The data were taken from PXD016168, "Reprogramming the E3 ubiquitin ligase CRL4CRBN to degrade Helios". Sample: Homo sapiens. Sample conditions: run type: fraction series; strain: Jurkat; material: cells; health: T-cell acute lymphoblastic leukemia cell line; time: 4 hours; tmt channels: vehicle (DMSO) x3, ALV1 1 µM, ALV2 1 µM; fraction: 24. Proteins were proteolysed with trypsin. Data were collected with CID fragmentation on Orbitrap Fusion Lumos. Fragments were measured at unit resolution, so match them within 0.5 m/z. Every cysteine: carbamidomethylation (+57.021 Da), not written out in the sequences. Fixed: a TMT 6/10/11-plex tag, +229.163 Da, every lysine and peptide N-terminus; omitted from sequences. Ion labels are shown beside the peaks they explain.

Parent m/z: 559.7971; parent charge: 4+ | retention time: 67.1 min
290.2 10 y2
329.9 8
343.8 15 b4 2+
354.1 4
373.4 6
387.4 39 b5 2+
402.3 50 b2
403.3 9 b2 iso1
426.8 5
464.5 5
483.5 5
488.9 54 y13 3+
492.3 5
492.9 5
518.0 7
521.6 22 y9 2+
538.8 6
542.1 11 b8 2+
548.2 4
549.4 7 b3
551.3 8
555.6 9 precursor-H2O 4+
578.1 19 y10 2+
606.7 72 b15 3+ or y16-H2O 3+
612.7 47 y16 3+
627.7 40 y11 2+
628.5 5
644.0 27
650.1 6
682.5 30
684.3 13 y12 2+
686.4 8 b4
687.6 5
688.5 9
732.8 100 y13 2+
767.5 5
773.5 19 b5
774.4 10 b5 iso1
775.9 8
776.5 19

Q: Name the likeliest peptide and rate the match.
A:
#1 GDFHSPIVLGRPPNTEDR (confidence 99%)

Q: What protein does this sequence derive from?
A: Myocyte-specific enhancer factor 2A (MEF2A, Q02078), residues 475 to 492.

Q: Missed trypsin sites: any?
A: Missed sites: 0.

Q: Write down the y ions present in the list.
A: y2, y9, y10, y11, y12, y13 and y16.

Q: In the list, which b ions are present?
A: b2, b3, b4, b5 and b8.